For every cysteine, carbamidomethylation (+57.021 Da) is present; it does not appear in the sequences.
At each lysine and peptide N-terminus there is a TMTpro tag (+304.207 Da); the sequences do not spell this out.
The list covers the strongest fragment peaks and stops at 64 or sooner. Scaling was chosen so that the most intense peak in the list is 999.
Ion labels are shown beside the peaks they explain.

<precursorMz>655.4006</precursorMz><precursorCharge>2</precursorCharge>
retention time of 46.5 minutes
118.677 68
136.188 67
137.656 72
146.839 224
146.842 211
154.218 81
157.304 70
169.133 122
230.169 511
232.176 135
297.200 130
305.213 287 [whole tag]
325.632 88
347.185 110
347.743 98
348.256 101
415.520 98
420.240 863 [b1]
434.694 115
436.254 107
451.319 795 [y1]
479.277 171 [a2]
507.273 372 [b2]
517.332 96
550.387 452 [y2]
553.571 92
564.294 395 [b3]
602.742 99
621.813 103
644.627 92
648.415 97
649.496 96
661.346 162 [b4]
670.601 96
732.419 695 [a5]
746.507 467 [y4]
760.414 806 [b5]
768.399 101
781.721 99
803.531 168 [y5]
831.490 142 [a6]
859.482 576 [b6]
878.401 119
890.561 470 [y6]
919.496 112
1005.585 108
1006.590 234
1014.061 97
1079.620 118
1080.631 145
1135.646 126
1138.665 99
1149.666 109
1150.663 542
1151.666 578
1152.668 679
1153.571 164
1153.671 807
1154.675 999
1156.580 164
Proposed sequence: DSGPVVK - almost certain
Modifications: only the fixed ones | Molecular formula: C46[13C]14H102N10[15N]4O17 | Monoisotopic mass: 1308.7898 Da | Source protein: Stromelysin-1 (MMP3, P08254) | Residues: 56-62

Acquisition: Sample species: Homo sapiens. Experimental condition: strain: IMR-90; material: lung fibroblast culture supernatant (secretome); method: TMT multiplexed, Orbitrap Fusion Lumos; extract: tryptic peptides. Proteolysis: trypsin.